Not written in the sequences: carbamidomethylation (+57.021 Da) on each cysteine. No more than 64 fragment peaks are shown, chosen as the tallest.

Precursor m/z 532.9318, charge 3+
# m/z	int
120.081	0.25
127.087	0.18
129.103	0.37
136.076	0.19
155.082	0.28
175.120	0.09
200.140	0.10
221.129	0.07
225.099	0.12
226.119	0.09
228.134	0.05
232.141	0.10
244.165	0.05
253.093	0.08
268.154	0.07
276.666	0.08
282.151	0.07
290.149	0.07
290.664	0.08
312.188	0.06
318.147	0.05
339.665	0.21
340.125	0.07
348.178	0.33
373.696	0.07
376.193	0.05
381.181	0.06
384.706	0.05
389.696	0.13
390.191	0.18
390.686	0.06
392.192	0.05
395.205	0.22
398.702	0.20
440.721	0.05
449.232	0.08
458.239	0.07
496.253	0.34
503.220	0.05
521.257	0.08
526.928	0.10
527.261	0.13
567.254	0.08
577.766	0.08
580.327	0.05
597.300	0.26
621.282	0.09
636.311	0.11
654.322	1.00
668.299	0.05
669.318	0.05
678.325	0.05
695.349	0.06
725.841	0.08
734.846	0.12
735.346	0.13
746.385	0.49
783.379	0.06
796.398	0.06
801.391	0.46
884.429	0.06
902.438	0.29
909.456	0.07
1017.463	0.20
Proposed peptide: KNISHDTFGTTYGR, 0.99
Molecular formula: C69H105N21O23
Theoretical neutral mass: 1595.7692 Da
Error: +2.7 ppm
Matched intensity: 71%
Source protein: Ribosome production factor 2 homolog (RPF2, Q9H7B2)
Measured neutral mass: 1595.774 Da
Fragment annotation: 120.081 is imm. F, 136.076 is imm. Y, 175.120 is y1, 200.140 is NI-CO internal, 225.099 is SH internal, 226.119 is b2-NH3, 228.134 is NI internal, 232.141 is y2, 253.093 is HD internal, 282.151 is b5-NH3++, 290.149 is y5-H2O++, 290.664 is b5++, 339.665 is b6-NH3++, 340.125 is SHD internal, 348.178 is b6++, 389.696 is b7-H2O++, 390.191 is b7-NH3++, 392.192 is y7-H2O++, 395.205 is y3, 398.702 is b7++, 496.253 is y4, 526.928 is precursor-H2O+++, 527.261 is precursor-NH3+++, 577.766 is y10++, 580.327 is b5, 597.300 is y5, 621.282 is y11++, 636.311 is y6-H2O, 654.322 is y6, 678.325 is b6-NH3, 695.349 is b6, 725.841 is y13-H2O++, 734.846 is y13++, 735.346 is y13++ M+1, 783.379 is y7-H2O, 796.398 is b7, 801.391 is y7, 884.429 is y8-H2O, 902.438 is y8, 1017.463 is y9

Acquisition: The sample analysed here came from Homo sapiens. Recorded for this sample: treatment: SP1 motif DNA; method: label-free; digestion: trypsin and LysC. The sample was digested using trypsin. The fragments were produced by HCD.